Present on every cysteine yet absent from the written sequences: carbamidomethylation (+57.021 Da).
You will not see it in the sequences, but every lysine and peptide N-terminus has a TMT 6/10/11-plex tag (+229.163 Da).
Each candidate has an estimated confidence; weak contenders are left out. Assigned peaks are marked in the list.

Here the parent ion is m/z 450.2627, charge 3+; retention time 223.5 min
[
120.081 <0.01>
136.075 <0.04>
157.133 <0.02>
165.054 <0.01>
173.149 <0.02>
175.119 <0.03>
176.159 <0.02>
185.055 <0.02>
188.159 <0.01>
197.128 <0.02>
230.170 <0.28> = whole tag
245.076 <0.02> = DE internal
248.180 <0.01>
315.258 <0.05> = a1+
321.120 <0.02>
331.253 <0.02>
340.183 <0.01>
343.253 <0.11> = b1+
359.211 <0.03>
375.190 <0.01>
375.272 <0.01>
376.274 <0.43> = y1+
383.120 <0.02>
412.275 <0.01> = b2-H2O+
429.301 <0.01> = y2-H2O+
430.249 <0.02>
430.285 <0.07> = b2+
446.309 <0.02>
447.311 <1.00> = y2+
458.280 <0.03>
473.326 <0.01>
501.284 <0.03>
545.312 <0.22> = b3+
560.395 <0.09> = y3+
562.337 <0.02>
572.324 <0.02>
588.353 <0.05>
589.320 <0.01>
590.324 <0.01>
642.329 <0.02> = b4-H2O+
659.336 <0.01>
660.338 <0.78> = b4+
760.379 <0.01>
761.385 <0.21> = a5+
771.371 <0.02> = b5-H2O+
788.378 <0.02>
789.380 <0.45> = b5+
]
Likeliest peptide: LSDDEIAK
Probability correct: 0.99
Modifications: only the fixed ones
Molecular formula: C53[13C]8H103N11[15N]2O20
Theoretical neutral mass: 1347.7651 Da
Cleavages seen: 7 of 7
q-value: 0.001
Protein's organism: Chlamydomonas reinhardtii
Residues whose order the peaks leave open: none

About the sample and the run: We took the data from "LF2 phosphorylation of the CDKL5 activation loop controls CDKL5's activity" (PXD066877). Sample origin: Chlamydomonas reinhardtii. Sample details: method: TMT 6-plex, Q Exactive Plus. Protease used: trypsin. Precursor fragmentation: HCD.